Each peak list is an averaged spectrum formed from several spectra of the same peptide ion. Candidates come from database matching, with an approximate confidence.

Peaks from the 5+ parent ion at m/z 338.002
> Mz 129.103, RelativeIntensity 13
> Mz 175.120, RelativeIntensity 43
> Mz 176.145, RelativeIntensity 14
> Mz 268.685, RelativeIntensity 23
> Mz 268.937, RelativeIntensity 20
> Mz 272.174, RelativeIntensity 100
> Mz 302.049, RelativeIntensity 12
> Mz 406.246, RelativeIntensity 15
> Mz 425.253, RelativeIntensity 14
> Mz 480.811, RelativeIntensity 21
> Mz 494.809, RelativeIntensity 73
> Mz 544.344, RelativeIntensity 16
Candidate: DKKRPLLHVETPPR, very likely, 90%
Modified residues: none | Matched intensity: 68% | Bonds covered: 5 of 13 | Species: Escherichia coli | Residues the ladder does not order: D1-H8, T11-P12
Ion assignments: y(2) (272.174), b(8)^2 (494.809), y(1) (175.120), b(9)^2 (544.344), b(10)^3 (406.246)

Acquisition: The sample analysed here came from Escherichia coli. Precursors were fragmented using HCD.